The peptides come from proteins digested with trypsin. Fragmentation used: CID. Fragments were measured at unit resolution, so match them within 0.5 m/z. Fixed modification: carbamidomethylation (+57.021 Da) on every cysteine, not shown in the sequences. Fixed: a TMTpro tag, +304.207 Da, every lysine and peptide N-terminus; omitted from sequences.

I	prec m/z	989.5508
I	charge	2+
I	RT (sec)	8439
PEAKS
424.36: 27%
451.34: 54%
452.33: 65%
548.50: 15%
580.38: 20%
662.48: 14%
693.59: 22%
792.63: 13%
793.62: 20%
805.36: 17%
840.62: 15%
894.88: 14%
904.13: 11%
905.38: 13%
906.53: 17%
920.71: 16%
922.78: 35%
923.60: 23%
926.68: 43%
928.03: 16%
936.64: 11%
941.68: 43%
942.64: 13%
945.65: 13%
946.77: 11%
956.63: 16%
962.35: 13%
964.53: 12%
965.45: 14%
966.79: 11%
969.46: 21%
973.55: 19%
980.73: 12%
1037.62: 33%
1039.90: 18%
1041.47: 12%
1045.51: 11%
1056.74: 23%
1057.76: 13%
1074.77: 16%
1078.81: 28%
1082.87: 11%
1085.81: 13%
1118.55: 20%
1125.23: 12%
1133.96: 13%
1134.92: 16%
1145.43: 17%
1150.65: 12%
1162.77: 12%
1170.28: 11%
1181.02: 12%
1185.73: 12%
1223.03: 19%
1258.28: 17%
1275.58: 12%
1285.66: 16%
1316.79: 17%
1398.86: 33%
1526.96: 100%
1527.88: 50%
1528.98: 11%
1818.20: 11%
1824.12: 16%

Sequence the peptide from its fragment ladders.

Neutral precursor mass: 1977.087 Da, from m/z 989.5508 at charge 2+.

From the C-terminus, the y series, with water plus one proton (19.018) as its origin:
y1 451.34: +432.32 = K(+304.21)
y2 580.38: +129.04 = E
y3 693.59: +113.21 = L/I
y4 840.62: +147.03 = F
y5 941.68: +101.06 = T
y6 1056.74: +115.06 = D
y7 1185.73: +128.99 = E
y8 1316.79: +131.06 = M
y10 1526.96: +210.17 = possibly L/I + P
What remains between the final y ion and the whole peptide (MH+)? 451.13 = F with the terminal +304.21

Reading the b ions from the N-terminus, with a proton (1.007) as the start:
b1 452.33: +451.32 = F with the terminal +304.21
b3 662.48: +210.15 = possibly L/I + P
b4 793.62: +131.14 = M
b5 922.78: +129.16 = E
b6 1037.62: +114.84 = D
b8 1285.66: +248.04 = possibly F + T, or M(+15.99) + T
b9 1398.86: +113.20 = L/I
Last b ion to MH+ minus water: 561.22 = possibly E + K(+304.21)

Together the steps give F{210.15}MEDTFLEK, with each open stretch written as its mass. L stands for leucine or isoleucine, which have the same mass.

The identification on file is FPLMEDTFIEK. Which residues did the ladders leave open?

PL weighs 210.137, for the gap of 210.15.
The whole peptide comes to 1977.078 Da, against 1977.087 measured.

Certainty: 99%
Peak labels: 424.36 [a1]; 451.34 [y1]; 452.33 [b1]; 580.38 [y2]; 662.48 [b3]; 693.59 [y3]; 793.62 [b4]; 840.62 [y4]; 922.78 [b5]; 923.60 [b5+i]; 941.68 [y5]; 942.64 [y5+i]; 980.73 [p-18^2]; 1037.62 [b6]; 1056.74 [y6]; 1057.76 [y6+i]; 1185.73 [y7]; 1285.66 [b8]; 1316.79 [y8]; 1398.86 [b9]; 1526.96 [y10]